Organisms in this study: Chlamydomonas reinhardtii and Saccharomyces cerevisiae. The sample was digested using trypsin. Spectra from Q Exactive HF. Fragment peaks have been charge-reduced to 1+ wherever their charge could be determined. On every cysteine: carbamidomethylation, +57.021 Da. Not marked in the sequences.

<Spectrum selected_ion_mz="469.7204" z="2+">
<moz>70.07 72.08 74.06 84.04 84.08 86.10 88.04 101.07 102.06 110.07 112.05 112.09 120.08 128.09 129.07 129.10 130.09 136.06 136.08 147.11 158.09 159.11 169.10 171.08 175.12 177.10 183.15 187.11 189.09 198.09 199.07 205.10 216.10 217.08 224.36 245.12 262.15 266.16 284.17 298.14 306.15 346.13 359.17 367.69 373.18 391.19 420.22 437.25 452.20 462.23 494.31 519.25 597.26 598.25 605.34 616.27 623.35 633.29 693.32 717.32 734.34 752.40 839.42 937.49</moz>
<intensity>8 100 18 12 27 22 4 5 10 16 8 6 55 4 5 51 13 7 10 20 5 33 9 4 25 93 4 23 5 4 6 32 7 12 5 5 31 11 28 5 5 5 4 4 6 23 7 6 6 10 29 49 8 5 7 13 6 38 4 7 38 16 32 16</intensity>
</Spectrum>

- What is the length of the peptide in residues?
  It contains 9 residues.

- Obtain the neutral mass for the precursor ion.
  That works out to 937.426 Da: (m/z − 1.00728) × 2.

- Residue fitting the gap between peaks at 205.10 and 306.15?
  A residue mass of 101.05, that of threonine (T), matches the observed gap of 101.05.

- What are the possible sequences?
  GFTNGAESR 0.99

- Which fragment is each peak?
  177.10 → a2
120.08 → imm. F
519.25 → y5
734.34 → y7
633.29 → y6
205.10 → b2
262.15 → y2
175.12 → y1
391.19 → y3
74.06 → imm. T
616.27 → y6-NH3
217.08 → int(ES)
84.04 → imm. E-H2O
462.23 → y4
102.06 → imm. E
216.10 → int(TN)
717.32 → y7-NH3
199.07 → int(ES-H2O)
112.09 → imm. R-NH3
373.18 → y3-H2O
158.09 → y1-NH3
245.12 → y2-NH3
306.15 → b3
101.07 → int(GA-CO)
129.07 → int(GA)
189.09 → int(ES-CO)
198.09 → int(TN-H2O)
359.17 → y7-NH3 2+

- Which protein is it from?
  Nucleolar protein 9 (NOP9, P47077, Saccharomyces cerevisiae), residues 272 to 280.

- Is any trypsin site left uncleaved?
  Zero.

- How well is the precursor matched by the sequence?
  From the calculated m/z, 469.7200, an error of +0.9 ppm follows.